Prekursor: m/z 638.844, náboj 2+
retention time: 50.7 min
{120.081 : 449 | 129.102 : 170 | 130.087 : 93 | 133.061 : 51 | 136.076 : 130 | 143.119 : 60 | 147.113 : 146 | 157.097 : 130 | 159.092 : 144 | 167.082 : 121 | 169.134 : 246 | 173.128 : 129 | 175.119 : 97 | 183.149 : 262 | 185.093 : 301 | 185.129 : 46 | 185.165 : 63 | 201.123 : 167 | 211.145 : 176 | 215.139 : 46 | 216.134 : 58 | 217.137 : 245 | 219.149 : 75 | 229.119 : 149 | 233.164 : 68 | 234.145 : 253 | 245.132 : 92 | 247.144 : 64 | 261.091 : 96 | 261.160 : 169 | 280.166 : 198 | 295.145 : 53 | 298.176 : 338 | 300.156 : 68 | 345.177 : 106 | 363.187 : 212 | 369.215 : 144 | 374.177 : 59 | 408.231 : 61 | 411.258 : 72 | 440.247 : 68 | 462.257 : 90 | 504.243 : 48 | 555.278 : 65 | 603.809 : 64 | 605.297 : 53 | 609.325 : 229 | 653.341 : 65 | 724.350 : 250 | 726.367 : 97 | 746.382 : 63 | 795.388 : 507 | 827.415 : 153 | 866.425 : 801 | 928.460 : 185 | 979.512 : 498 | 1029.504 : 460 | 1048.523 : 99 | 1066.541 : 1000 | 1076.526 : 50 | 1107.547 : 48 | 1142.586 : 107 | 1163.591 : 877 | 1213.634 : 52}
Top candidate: LPSLAADFVESK (confident, 99%)
Modifications: none
Molecular formula: C58H93N13O19
Calculated mass: 1275.6711 Da
Backbone bonds with an ion: 11 of 11
Protein: Albumin (ALB, P02768)
Protein's organism: Homo sapiens
Neutral mass: 1275.673 Da
Peak assignments:
{120.081 : 449 immonium F | 129.102 : 170 y_1-H2O | 130.087 : 93 y_1-NH3 | 133.061 : 51 unknown | 136.076 : 130 unknown | 143.119 : 60 unknown | 147.113 : 146 y_1 | 157.097 : 130 internal-PS-CO | 159.092 : 144 unknown | 167.082 : 121 internal-PS-H2O | 169.134 : 246 unknown | 173.128 : 129 internal-SL-CO | 175.119 : 97 unknown | 183.149 : 262 a_2 | 185.093 : 301 internal-PS | 185.129 : 46 internal-LA | 185.165 : 63 unknown | 201.123 : 167 internal-SL | 211.145 : 176 b_2 | 215.139 : 46 unknown | 216.134 : 58 y_2-H2O | 217.137 : 245 unknown | 219.149 : 75 internal-FV-CO | 229.119 : 149 internal-VE | 233.164 : 68 unknown | 234.145 : 253 y_2 | 245.132 : 92 unknown | 247.144 : 64 internal-FV | 261.091 : 96 unknown | 261.160 : 169 unknown | 280.166 : 198 b_3-H2O | 295.145 : 53 unknown | 298.176 : 338 b_3 | 300.156 : 68 unknown | 345.177 : 106 y_3-H2O | 363.187 : 212 y_3 | 369.215 : 144 internal-PSLA | 374.177 : 59 unknown | 408.231 : 61 unknown | 411.258 : 72 b_4 | 440.247 : 68 internal-PSLAA | 462.257 : 90 y_4 | 504.243 : 48 unknown | 555.278 : 65 internal-PSLAAD | 603.809 : 64 unknown | 605.297 : 53 unknown | 609.325 : 229 y_5 | 653.341 : 65 unknown | 724.350 : 250 y_6 | 726.367 : 97 unknown | 746.382 : 63 unknown | 795.388 : 507 y_7 | 827.415 : 153 unknown | 866.425 : 801 y_8 | 928.460 : 185 unknown | 979.512 : 498 y_9 | 1029.504 : 460 unknown | 1048.523 : 99 y_10-H2O | 1066.541 : 1000 y_10 | 1076.526 : 50 unknown | 1107.547 : 48 unknown | 1142.586 : 107 unknown | 1163.591 : 877 y_11 | 1213.634 : 52 unknown}

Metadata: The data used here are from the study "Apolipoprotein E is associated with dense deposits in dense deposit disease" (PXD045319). Taxonomy: Homo sapiens. The sample: material: laser-microdissected glomeruli (FFPE kidney biopsy). Proteins were cut into peptides with trypsin.